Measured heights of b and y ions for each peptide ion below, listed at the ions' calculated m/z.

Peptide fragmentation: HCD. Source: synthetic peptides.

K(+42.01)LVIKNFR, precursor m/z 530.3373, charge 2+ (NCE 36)
175.119 (I=17) y1
284.197 (I=47) b2
322.187 (I=6) y2
339.208 (I=2) y5++
383.265 (I=20) b3
388.742 (I=8) y6++
436.230 (I=19) y3
445.285 (I=7) y7++
564.325 (I=35) y4
677.409 (I=53) y5
776.478 (I=100) y6
889.562 (I=33) y7

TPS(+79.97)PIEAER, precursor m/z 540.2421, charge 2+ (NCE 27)
175.119 (I=12) y1
199.108 (I=45) b2
304.162 (I=2) y2
357.693 (I=20) y6++
366.106 (I=12) b3
375.199 (I=15) y3
463.159 (I=2) b4
489.718 (I=100) y8++
504.241 (I=27) y4
576.243 (I=4) b5
617.325 (I=13) y5
705.286 (I=4) b6
714.378 (I=72) y6
881.376 (I=15) y7
905.365 (I=3) b8
978.429 (I=1) y8

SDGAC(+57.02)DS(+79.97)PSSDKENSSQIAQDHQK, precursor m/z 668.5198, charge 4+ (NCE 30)
147.113 (I=5) y1
203.066 (I=79) b2
206.619 (I=2) y3++
260.088 (I=65) b3
275.171 (I=11) y2
331.125 (I=19) b4
363.680 (I=16) y6++
412.230 (I=19) y3
420.222 (I=11) y7++
484.251 (I=7) y8++
491.155 (I=4) b5
504.918 (I=3) y13+++
527.257 (I=18) y4
527.767 (I=9) y9++
543.261 (I=2) y14+++
571.283 (I=5) y10++
572.271 (I=5) y15+++
606.182 (I=5) b6
628.305 (I=11) y11++
633.633 (I=27) y17+++
655.316 (I=35) y5
689.299 (I=18) y18+++
692.826 (I=6) y12++
708.735 (I=2) b13++
726.353 (I=100) y6
727.641 (I=13) y19+++
756.874 (I=9) y13++
765.756 (I=3) b14++
780.985 (I=55) y20+++
804.664 (I=14) y21+++
814.387 (I=7) y14++
823.671 (I=44) y22+++
839.437 (I=47) y7
857.903 (I=14) y15++
862.013 (I=4) y23+++
901.419 (I=9) y16++
949.946 (I=41) y17++
967.496 (I=10) y8
1033.445 (I=10) y18++
1054.528 (I=9) y9
1090.958 (I=5) y19++
1141.560 (I=5) y10
1170.974 (I=2) y20++

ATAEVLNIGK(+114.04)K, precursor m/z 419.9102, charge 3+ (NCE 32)
147.113 (I=10) y1
173.092 (I=73) b2
195.129 (I=1) y2++
244.129 (I=3) b3
373.172 (I=19) b4
389.251 (I=40) y2
393.745 (I=4) y6++
446.272 (I=100) y3
472.240 (I=9) b5
507.801 (I=2) y8++
559.356 (I=46) y4
585.324 (I=2) b6
673.399 (I=53) y5
786.483 (I=37) y6
885.552 (I=11) y7
1014.594 (I=3) y8

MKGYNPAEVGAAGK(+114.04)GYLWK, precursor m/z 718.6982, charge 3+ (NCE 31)
147.113 (I=39) y1
260.143 (I=22) b2
333.192 (I=50) y2
346.165 (I=11) b6++
381.684 (I=25) b7++
446.205 (I=48) b8++
446.276 (I=17) y3
454.753 (I=22) y6++
483.264 (I=23) y7++
495.739 (I=17) b9++
518.782 (I=42) y8++
524.250 (I=27) b10++
559.769 (I=12) b11++
582.812 (I=21) y10++
594.270 (I=48) b5
609.340 (I=11) y4
632.346 (I=10) y11++
666.361 (I=74) y5
696.867 (I=11) y12++
762.360 (I=29) b7
780.912 (I=52) y14++
891.403 (I=97) b8
908.499 (I=23) y6
911.451 (I=12) b17++
919.465 (I=8) y16++
965.520 (I=100) y7
990.471 (I=38) b9
1004.491 (I=11) b18++
1012.023 (I=20) y18++
1036.557 (I=69) y8
1047.493 (I=55) b10
1107.595 (I=67) y9
1118.530 (I=26) b11
1164.616 (I=89) y10
1189.567 (I=15) b12
1263.684 (I=30) y11
1392.727 (I=12) y12

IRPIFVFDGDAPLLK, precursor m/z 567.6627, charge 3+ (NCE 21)
147.113 (I=6) y1
260.197 (I=3) y2
270.192 (I=6) b2
314.202 (I=8) b5++
357.213 (I=1) y7++
363.737 (I=37) b6++
414.727 (I=10) y8++
437.271 (I=17) b7++
470.334 (I=13) y4
480.329 (I=10) b4
488.261 (I=42) y9++
494.784 (I=22) b8++
523.295 (I=4) b9++
537.795 (I=4) y10++
541.371 (I=14) y5
580.809 (I=5) b10++
616.327 (I=3) b11++
627.398 (I=59) b5
656.398 (I=13) y6
713.419 (I=57) y7
716.398 (I=1) y13++
721.396 (I=2) b13++
726.466 (I=100) b6
777.938 (I=1) b14++
828.446 (I=59) y8
873.535 (I=9) b7
975.515 (I=25) y9
988.561 (I=1) b8
1074.583 (I=1) y10

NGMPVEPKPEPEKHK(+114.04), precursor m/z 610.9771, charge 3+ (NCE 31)
172.072 (I=20) b2
261.156 (I=5) y1
303.112 (I=22) b3
376.706 (I=2) y5++
398.215 (I=7) y2
489.754 (I=4) y7++
526.310 (I=2) y3
553.801 (I=3) y8++
602.328 (I=17) y9++
666.849 (I=5) y10++
716.383 (I=6) y11++
752.405 (I=7) y5
764.910 (I=100) y12++
830.430 (I=2) y13++
858.941 (I=3) y14++
978.500 (I=12) y7
1203.648 (I=8) y9

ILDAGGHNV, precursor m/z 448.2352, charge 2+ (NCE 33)
118.086 (I=68) y1
227.175 (I=31) b2
369.188 (I=37) y3
483.231 (I=32) y5
554.268 (I=33) y6
669.295 (I=100) y7
782.379 (I=47) y8

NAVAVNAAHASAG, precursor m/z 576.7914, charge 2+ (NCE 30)
147.076 (I=8) y2
186.087 (I=61) b2
285.156 (I=100) b3
356.193 (I=29) b4
442.204 (I=18) y5
484.251 (I=7) y11++
513.242 (I=13) y6
584.279 (I=11) y7
698.322 (I=29) y8
797.390 (I=38) y9
868.427 (I=83) y10
967.496 (I=32) y11

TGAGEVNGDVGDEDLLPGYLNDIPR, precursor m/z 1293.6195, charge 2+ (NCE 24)
175.119 (I=1) y1
272.172 (I=13) y2
385.256 (I=6) y3
416.178 (I=3) b5
500.283 (I=2) y4
515.246 (I=4) b6
614.326 (I=6) y5
629.289 (I=3) b7
727.410 (I=6) y6
801.337 (I=7) b9
890.473 (I=2) y7
900.406 (I=6) b10
947.495 (I=3) y8
1044.547 (I=100) y9
1072.454 (I=3) b12
1157.631 (I=10) y10
1201.497 (I=2) b13
1270.715 (I=3) y11
1316.524 (I=4) b14
1385.742 (I=2) y12
1429.608 (I=5) b15
1514.785 (I=3) y13
1542.692 (I=24) b16
1629.812 (I=2) y14
1686.833 (I=9) y15
1785.902 (I=3) y16
1957.950 (I=2) y18

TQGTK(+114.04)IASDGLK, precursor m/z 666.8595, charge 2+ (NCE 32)
147.113 (I=16) y1
230.114 (I=48) b2
260.197 (I=4) y2
287.135 (I=9) b3
317.218 (I=20) y3
388.183 (I=3) b4
432.245 (I=7) y4
473.272 (I=7) y8++
519.277 (I=26) y5
523.796 (I=6) y9++
552.306 (I=8) y10++
590.314 (I=55) y6
616.336 (I=3) y11++
630.321 (I=5) b5
703.398 (I=47) y7
743.405 (I=4) b6
814.442 (I=2) b7
945.536 (I=23) y8
1016.501 (I=2) b9
1046.584 (I=17) y9
1103.605 (I=100) y10
1186.606 (I=2) b11
1231.664 (I=1) y11